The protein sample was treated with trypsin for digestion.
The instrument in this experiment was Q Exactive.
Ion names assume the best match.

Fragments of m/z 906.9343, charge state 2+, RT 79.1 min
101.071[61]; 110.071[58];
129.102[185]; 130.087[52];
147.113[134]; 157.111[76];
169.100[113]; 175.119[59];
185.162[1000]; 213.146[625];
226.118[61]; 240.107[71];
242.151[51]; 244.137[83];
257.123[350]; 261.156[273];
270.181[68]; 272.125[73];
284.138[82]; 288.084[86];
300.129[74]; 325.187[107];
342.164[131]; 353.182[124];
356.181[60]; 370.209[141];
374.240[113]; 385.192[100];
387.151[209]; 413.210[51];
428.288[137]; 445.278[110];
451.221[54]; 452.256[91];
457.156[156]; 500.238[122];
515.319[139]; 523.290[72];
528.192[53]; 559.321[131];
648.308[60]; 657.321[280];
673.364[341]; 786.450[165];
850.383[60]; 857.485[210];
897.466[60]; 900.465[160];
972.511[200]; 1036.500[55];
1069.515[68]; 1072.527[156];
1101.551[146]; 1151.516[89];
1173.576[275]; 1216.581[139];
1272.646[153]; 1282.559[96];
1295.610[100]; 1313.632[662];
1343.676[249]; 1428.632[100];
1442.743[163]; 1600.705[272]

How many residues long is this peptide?
A total of 17 residues.

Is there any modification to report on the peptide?
Negative.

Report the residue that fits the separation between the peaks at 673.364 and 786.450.
Measured gap 113.086 versus residue mass 113.084: a match to leucine or isoleucine (L/I).

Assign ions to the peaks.
y1-H2O (129.102); y1-NH3 (130.087); y1 (147.113); y2 (261.156); b3 (270.181); int(VGD) (272.125); int(GDD) (288.084); int(NNA) (300.129); y3 (374.240); int(VGDD) (387.151); y4 (445.278); int(DPDE) (457.156); b5 (500.238); int(PDEDA) (528.192); y5 (559.321); y12-H2O 2+ (648.308); y12 2+ (657.321); y6 (673.364); y7 (786.450); y8 (857.485); y9 (972.511); y10 (1101.551); y11 (1216.581); y12-H2O (1295.610); y12 (1313.632); y15 (1600.705)

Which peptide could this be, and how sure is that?
* IVGDDPDEDAINNALNK	99%